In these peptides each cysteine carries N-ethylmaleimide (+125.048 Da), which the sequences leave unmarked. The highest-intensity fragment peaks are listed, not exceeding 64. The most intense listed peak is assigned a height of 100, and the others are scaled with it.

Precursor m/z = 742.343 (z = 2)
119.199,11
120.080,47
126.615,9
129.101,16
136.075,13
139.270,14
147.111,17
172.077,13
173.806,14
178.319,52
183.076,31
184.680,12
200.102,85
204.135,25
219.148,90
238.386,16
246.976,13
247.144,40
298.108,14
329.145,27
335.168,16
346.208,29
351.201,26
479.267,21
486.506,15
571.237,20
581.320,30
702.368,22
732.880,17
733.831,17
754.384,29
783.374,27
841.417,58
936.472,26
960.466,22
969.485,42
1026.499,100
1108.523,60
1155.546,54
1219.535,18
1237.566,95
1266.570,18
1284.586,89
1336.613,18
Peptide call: AQEEGGASGAFQFGK
Estimated probability: 0.99
PTMs: none
Theoretical neutral mass: 1482.6739 Da
Bond coverage: 10 of 14
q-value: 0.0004
Stretches of unproven order: A1-Q2, G6-A7, G9-F11
Marked peaks:
y1: 147.111
y2: 204.135
y3: 351.201
y4: 479.267
y7: 754.384
y8: 841.417
y10: 969.485
y11: 1026.499
y12: 1155.546
y13: 1284.586
b2: 200.102
b3: 329.145
y1-H2O: 129.101
y13-H2O: 1266.570
b2-NH3: 183.076
p-NH3 2+: 733.831
imm F: 120.080
Further peaks fit a co-eluting peptide: FVEGDAYDQIAQK (2+, m/z 742.36): b2 247.144, y3 346.208, y8 936.472, y10 1108.523, y11 1237.566

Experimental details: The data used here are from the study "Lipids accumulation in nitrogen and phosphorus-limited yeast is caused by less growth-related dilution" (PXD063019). The study covers Yarrowia lipolytica and Rhodotorula toruloides. Recorded for this sample: strain: IFO0880; material: cells; method: label-free data-dependent acquisition, Orbitrap Fusion Lumos. The proteins underwent trypsin digestion. The technique used to fragment the peptides was HCD.